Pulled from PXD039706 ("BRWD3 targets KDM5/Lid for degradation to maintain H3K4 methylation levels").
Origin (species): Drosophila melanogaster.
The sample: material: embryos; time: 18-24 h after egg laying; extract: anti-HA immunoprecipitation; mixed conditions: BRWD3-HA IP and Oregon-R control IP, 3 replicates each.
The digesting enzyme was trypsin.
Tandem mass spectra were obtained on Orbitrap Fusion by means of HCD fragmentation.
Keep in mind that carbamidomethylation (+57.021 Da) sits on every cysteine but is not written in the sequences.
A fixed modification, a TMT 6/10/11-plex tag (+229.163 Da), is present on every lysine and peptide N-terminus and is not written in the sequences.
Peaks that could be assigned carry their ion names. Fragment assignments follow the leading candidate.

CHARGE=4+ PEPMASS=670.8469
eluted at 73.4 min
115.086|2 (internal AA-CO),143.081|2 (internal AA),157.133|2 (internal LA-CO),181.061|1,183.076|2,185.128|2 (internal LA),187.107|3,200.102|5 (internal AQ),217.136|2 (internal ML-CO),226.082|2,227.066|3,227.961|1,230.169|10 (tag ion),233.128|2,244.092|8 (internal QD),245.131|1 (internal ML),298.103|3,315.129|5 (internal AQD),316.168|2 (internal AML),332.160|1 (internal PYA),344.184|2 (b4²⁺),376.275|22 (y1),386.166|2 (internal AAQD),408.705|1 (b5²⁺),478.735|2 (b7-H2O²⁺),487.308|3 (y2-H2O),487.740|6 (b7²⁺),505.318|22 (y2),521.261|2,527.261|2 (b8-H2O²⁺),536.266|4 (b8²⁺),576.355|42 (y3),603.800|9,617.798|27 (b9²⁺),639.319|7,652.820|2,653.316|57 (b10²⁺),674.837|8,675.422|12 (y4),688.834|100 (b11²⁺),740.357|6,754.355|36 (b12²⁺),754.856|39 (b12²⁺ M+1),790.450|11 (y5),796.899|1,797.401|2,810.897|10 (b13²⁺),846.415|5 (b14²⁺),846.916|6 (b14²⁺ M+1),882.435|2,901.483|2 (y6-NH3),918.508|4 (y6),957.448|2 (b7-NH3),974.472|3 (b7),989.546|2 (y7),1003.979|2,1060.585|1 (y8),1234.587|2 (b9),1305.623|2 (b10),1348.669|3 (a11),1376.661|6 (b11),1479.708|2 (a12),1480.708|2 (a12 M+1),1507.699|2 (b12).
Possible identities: {"ADRDEASPYAAMLAAQDVAEK": "99%"}
Theoretical neutral mass: 2679.3580 Da
Precursor error: +0.2 ppm
Bond coverage: 16 of 20
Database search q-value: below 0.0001
Protein: Small ribosomal subunit protein uS11A (RpS14a, C0HKA0)
Precursor neutral mass: 2679.358 Da